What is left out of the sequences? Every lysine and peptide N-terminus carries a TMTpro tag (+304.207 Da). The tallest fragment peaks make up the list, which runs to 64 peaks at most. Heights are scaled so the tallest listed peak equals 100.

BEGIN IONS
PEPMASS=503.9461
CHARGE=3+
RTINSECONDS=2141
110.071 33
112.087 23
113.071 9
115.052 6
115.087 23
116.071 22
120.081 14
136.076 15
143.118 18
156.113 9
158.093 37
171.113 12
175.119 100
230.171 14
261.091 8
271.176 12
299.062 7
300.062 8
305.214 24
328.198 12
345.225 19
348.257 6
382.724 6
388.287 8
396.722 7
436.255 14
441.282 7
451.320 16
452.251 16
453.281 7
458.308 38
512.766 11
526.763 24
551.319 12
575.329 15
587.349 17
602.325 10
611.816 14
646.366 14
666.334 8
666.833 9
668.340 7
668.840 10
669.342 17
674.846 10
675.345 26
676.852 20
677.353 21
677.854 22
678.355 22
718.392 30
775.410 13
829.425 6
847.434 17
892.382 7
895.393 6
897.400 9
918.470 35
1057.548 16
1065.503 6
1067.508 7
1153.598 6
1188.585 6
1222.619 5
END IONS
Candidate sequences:
* MRAEMELGLR: 0.99
Mods: only the fixed ones; Chemical formula: C57[13C]7H113N17[15N]2O18S2; Matched intensity: 53%; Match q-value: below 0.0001; Taxon: Homo sapiens; Residues whose order the peaks leave open: none
Fragment matches: 175.119 (y1), 458.308 (y4), 158.093 (y1-17), 918.470 (y8), 718.392 (y6), 305.214 (intact tag), 526.763 (b6^2), 112.087 (R-17 immonium), 345.225 (y3), 143.118 (LG-28 internal), 587.349 (y5), 847.434 (y7), 1057.548 (y9-17), 575.329 (b2-17), 611.816 (b8^2), 646.366 (b3-17), 436.255 (b1), 775.410 (b4-17), 328.198 (y3-17), 171.113 (LG internal), 271.176 (y2-17), 261.091 (EM internal), 396.722 (b4^2), 441.282 (y4-17), 829.425 (y7-18), 1222.619 (b8)

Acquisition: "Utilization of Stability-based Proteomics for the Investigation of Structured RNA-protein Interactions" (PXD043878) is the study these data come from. The origin of the sample is Homo sapiens. Recorded for this sample: strain: LNCaP; material: nuclear lysate. Proteolysis: trypsin. The mass spectrometer used was Orbitrap Exploris 480, with HCD as the fragmentation method.